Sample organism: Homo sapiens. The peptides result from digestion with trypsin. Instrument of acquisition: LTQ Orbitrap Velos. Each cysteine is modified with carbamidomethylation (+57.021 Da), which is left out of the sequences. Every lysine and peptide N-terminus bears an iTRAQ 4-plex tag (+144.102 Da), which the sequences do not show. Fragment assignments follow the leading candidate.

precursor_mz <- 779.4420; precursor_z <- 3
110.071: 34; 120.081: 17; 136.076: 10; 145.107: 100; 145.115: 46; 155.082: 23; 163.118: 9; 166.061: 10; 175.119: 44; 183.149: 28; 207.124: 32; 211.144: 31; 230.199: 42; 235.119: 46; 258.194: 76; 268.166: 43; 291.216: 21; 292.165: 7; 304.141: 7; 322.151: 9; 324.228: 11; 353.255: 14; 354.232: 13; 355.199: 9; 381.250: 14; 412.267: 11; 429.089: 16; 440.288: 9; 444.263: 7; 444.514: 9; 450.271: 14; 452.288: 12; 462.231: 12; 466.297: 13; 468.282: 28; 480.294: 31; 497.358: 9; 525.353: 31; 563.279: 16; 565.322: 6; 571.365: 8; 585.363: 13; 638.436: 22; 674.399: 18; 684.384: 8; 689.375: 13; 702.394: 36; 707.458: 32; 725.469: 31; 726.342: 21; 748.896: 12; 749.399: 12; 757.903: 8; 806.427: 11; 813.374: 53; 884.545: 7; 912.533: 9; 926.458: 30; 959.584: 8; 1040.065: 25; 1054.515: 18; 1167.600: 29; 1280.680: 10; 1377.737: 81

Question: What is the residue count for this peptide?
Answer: Residue count: 20.

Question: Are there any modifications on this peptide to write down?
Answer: None to report.

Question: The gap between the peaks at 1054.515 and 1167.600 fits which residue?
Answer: Observed difference: 113.085. Matching residue: leucine or isoleucine (L/I). Residue mass: 113.084.

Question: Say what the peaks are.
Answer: 175.119 is y1; 462.231 is y4; 563.279 is y5; 726.342 is y6; 813.374 is y7; 926.458 is y8; 1054.515 is y9; 1167.600 is y10; 1280.680 is y11; 1377.737 is y12; 689.375 is y12++; 757.903 is y13++; 806.427 is y14++; 1040.065 is y19++; 258.194 is b1; 412.267 is b3; 525.353 is b4; 638.436 is b5; 725.469 is b6; 959.584 is b8; 480.294 is b8++; 585.363 is b10++; 748.896 is y13-H2O++; 707.458 is b6-H2O; 230.199 is a1; 497.358 is a4; 155.082 is int. PG; 183.149 is int. PL-CO; 207.124 is int. PH-CO; 211.144 is int. PL; 235.119 is int. PH; 268.166 is int. PGL; 304.141 is int. SPH-H2O; 322.151 is int. SPH; 324.228 is int. PLL; 381.250 is int. PGLL; 452.288 is int. PLLQ; 468.282 is int. PGLLS; 110.071 is Imm-H; 136.076 is Imm-Y; 749.399 is y13-H2O++ isotope

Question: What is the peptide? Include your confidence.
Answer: IPGLLSPHPLLQLSYTATDR [0.99]

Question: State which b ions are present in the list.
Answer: b1, b3, b4, b5, b6, b8 and b10.

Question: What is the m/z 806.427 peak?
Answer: Ion y14++ is the peak at m/z 806.427: the last 14 residues (PHPLLQLSYTATDR), charge 2+.

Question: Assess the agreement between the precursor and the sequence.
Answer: Computed m/z 779.4413, giving +0.9 ppm error.

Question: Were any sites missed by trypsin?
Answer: No, none.